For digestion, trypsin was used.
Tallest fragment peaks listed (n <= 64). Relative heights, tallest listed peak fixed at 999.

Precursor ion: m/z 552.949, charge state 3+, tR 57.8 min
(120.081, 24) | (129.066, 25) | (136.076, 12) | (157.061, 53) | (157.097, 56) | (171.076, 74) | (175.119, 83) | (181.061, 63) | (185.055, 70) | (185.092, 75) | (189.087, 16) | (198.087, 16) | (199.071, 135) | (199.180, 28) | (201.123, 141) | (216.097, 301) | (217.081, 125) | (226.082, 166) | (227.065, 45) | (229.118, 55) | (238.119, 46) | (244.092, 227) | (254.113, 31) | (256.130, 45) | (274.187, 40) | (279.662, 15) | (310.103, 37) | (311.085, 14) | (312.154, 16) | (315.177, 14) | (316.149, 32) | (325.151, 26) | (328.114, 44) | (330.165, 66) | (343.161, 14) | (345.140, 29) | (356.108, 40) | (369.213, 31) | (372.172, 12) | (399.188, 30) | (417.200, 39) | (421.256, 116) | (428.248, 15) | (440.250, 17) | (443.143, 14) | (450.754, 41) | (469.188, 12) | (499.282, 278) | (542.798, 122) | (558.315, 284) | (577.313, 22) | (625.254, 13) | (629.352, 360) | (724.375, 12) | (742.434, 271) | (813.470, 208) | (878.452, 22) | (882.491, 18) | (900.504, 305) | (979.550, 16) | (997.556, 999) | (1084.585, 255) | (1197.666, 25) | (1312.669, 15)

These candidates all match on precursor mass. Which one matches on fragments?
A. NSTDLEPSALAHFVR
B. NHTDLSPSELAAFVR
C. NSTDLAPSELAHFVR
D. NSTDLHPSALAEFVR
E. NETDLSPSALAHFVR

Answer: E

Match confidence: very high
Marked peaks:
120.081  imm(F)
157.097  SP-28 internal
175.119  y1
185.092  SP internal
189.087  TD-28 internal
199.071  TD-18 internal
201.123  LS internal
216.097  a2
217.081  TD internal
226.082  b2-18
227.065  b2-17
229.118  DL internal
238.119  PSA-18 internal
244.092  b2
256.130  PSA internal
274.187  y2
279.662  y4^2+
312.154  TDL-18 internal
315.177  y5^2+
316.149  DLS internal
328.114  b3-17
330.165  TDL internal
343.161  SPSA internal
345.140  b3
369.213  PSAL internal
417.200  TDLS internal
421.256  y3
440.250  PSALA internal
443.143  b4-17
450.754  y8^2+
499.282  y9^2+
542.798  y10^2+
558.315  y4
629.352  y5
742.434  y6
813.470  y7
882.491  y8-18
900.504  y8
979.550  y9-18
997.556  y9
1084.585  y10
1197.666  y11